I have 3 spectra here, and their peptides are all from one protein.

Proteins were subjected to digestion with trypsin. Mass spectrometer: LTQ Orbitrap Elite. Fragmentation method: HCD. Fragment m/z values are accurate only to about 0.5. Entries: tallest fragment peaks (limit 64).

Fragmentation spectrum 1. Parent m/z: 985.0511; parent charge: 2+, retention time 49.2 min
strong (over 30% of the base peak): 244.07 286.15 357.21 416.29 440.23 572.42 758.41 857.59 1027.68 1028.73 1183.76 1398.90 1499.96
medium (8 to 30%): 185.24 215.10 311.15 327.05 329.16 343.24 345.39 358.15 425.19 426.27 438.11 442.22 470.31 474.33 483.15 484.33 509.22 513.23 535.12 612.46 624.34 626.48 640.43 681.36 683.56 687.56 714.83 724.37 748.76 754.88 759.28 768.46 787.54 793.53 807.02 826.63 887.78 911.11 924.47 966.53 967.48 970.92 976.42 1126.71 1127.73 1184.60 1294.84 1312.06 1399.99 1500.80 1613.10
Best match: IDGALTSQGVGIVADGVAVVK - 0.99
Explained peaks:
286.15  b3
329.16  a4
345.39  y3
357.21  b4
358.15  b4 iso1
416.29  y4
470.31  b5
572.42  y6
640.43  b7-18
687.56  y7
758.41  y8
759.28  y8 iso1
768.46  b8-18
807.02  y17^2
857.59  y9
924.47  b10-18
976.42  precursor-18^2
1027.68  y11
1028.73  y11 iso1
1126.71  y12
1127.73  y12 iso1
1183.76  y13
1184.60  y13 iso1
1294.84  y14-17
1398.90  y15
1399.99  y15 iso1
1499.96  y16
1500.80  y16 iso1
1613.10  y17

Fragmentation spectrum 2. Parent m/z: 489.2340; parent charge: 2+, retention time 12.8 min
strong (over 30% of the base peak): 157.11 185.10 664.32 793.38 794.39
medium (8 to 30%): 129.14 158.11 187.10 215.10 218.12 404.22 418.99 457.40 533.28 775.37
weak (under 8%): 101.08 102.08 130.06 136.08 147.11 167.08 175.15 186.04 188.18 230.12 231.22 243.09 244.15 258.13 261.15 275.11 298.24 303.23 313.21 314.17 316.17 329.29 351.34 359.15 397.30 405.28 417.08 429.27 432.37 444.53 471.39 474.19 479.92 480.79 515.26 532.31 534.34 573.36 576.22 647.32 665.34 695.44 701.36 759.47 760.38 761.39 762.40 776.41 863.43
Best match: AIEMEGEAK - 0.99
Explained peaks:
129.14  y1-18
147.11  y1
157.11  a2
167.08  b2-18
185.10  b2
218.12  y2
314.17  b3
404.22  y4
405.28  y4 iso1
515.26  y5-18
533.28  y5
534.34  y5 iso1
647.32  y6-17
664.32  y6
665.34  y6 iso1
775.37  y7-18
793.38  y7
794.39  y7 iso1

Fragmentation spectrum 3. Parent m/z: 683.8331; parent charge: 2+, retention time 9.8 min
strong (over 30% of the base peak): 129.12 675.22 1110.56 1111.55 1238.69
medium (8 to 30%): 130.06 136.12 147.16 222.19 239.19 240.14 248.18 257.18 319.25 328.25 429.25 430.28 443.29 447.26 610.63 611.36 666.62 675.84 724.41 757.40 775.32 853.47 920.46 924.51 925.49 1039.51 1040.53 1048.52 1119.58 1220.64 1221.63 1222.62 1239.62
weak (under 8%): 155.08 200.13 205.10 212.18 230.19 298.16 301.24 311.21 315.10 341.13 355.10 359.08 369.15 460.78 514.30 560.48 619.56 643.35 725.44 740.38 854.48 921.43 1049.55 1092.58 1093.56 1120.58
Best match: KQADAENYQATK - 0.99
Explained peaks:
129.12  y1-18
136.12  imm(Y)
147.16  y1
230.19  y2-18
239.19  b2-18
240.14  b2-17
248.18  y2
257.18  b2
301.24  y3-18
311.21  b3-17
319.25  y3
328.25  b3
429.25  y4-18
443.29  b4
447.26  y4
460.78  b8^2
514.30  b5
643.35  b6
675.22  precursor-18^2
724.41  y6
725.44  y6 iso1
740.38  b7-17
757.40  b7
853.47  y7
854.48  y7 iso1
920.46  b8
921.43  b8 iso1
924.51  y8
925.49  y8 iso1
1039.51  y9
1040.53  y9 iso1
1048.52  b9
1049.55  b9 iso1
1092.58  y10-18
1110.56  y10
1111.55  y10 iso1
1119.58  b10
1120.58  b10 iso1
1220.64  b11
1221.63  y11-17
1222.62  y11-17 iso1
1238.69  y11
1239.62  y11 iso1

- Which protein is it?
  Band 7 protein (Ccel_1382, B8I1D8, Ruminiclostridium cellulolyticum).

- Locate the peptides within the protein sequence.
  IDGALTSQGVGIVADGVAVVK (75-95), KQADAENYQATK (312-323), AIEMEGEAK (342-350).

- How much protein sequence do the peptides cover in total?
  42 of 475 amino acid residues (9%).